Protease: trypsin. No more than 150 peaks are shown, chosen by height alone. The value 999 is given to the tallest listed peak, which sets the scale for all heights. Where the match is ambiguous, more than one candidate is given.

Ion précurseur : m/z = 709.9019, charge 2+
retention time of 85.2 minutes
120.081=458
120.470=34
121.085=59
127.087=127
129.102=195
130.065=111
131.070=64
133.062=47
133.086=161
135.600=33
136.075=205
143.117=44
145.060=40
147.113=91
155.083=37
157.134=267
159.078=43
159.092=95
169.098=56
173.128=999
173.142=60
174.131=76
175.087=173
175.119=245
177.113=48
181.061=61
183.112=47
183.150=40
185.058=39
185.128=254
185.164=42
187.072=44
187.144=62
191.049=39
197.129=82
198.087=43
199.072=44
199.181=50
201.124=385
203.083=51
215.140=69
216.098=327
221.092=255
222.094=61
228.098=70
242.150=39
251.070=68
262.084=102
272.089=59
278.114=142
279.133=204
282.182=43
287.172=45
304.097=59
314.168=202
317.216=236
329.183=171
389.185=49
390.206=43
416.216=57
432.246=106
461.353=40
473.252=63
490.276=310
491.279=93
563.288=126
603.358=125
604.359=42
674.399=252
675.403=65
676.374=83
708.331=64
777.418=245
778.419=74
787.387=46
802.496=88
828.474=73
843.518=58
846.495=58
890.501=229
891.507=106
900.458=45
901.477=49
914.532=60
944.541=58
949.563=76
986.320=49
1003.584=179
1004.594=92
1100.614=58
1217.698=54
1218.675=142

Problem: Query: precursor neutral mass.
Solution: A neutral mass of 1417.789 Da follows from (m/z − 1.00728) × 2.

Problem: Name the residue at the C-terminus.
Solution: K = lysine.

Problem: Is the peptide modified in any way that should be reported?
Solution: No, there is none to report.

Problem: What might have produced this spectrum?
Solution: TVSQLLTLMDGLK
Certainty: secure
Next best: -

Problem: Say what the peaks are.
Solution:
y1	147.113
y3	317.216
y4	432.246
y5	563.288
y6	676.374
y7	777.418
y8	890.501
y9	1003.584
y11	1218.675
b2	201.124
b4	416.216
y1-18	129.102
b2-18	183.112
a2	173.128
MDG internal	304.097
SQL internal	329.183
a2 isotope	174.131
y7 isotope	778.419
y8 isotope	891.507
y9 isotope	1004.594

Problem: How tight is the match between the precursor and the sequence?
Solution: Compared with the calculated m/z (709.8998), the error amounts to +3.0 ppm.

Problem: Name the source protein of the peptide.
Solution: Cell division cycle protein 48 (PTSG_01991, F2TZJ8, Salpingoeca rosetta), residues 321 to 333.

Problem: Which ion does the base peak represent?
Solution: m/z 173.128, ion a2, the first 2 residues (TV), charge 1+, minus CO.